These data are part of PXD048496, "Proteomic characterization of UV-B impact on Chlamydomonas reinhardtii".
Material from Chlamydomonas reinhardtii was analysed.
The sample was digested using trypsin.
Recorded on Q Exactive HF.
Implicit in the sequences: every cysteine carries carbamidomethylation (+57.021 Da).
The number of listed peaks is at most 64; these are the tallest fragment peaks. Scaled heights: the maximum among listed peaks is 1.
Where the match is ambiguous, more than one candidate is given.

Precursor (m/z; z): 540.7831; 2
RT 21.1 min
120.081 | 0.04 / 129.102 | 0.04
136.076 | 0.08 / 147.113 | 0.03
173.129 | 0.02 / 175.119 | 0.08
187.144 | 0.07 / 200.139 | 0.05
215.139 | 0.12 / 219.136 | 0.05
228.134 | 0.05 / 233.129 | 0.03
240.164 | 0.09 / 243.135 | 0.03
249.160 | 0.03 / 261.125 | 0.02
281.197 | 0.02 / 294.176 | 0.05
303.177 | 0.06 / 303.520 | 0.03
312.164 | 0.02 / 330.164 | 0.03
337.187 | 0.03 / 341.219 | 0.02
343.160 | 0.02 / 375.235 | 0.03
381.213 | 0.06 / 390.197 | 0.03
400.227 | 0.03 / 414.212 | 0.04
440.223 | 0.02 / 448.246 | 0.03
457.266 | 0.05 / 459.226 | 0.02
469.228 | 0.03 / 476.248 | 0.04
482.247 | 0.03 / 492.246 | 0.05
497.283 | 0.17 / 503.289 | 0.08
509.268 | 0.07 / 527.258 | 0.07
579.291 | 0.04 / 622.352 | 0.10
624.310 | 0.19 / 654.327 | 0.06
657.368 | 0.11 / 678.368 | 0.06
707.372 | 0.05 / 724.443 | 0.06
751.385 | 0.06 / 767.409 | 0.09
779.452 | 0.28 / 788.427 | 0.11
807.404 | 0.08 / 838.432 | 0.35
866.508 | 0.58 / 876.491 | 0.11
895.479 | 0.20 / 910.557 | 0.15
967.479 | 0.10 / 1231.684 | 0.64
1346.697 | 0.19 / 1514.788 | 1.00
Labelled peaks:
mz,ion
120.08,imm. F
129.10,y_1-H2O
147.11,y_1
215.14,a_2
243.14,b_2
294.18,y_2
330.16,b_3
381.21,y_3
492.25,y_4-NH3
509.27,y_4
622.35,y_5
751.39,y_6
838.43,y_7
967.48,y_8
Match: LESELQSFK
Confidence in the match: 99%
Alternative assignments: -
Mods: none; Calculated monoisotopic mass: 1079.5499 Da; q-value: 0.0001; Protein's organism: Chlamydomonas reinhardtii